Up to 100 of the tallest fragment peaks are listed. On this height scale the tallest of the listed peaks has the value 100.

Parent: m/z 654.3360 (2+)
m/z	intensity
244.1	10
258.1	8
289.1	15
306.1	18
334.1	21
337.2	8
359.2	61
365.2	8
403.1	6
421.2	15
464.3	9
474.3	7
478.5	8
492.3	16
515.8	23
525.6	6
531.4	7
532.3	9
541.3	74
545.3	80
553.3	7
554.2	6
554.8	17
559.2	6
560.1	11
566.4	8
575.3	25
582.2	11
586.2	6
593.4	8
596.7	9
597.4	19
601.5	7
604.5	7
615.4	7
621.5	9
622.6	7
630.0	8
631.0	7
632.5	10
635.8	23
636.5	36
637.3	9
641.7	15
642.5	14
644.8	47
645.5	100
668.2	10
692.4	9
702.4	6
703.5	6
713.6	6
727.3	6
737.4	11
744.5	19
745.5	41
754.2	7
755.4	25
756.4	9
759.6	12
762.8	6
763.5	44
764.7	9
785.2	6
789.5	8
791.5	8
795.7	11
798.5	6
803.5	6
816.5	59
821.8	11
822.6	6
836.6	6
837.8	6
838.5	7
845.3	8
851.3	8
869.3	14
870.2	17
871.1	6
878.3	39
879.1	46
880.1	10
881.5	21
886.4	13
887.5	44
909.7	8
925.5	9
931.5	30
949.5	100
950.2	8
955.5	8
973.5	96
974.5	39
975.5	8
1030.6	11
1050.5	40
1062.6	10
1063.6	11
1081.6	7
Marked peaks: b3 (258.1); y3 (359.2); b4-18 (403.1); b4 (421.2); a5 (464.3); b5-18 (474.3); b5 (492.3); b6-18 (531.4); y4 (545.3); y10^2+ (575.3); p-18^2+ (645.5); y6 (759.6); b8 (763.5); y7-18 (798.5); y7 (816.5); y8 (887.5); b9-18 (931.5); b9 (949.5); y9 (1050.5)
Suggested sequence: SAVYAGTLWPDK
Estimated confidence: 99%
Other contenders: n/a
PTMs: none; Elemental formula: C61H90N14O18; Theoretical neutral mass: 1306.6558 Da; Mass error: +1.3 ppm; Explained intensity: 37%; Measured neutral mass: 1306.657 Da

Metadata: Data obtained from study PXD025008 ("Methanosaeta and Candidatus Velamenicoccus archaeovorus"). Sample conditions: run type: fraction series; organism: Methanosaeta and Candidatus Velamenicoccus archaeovorus (enrichment culture); material: cells; medium: methanogenic medium with limonene as carbon source; fraction: gel slice 10. The digestion used trypsin. Run on LTQ Orbitrap Velos, fragmented with CID. Fragment tolerance: 0.5 m/z.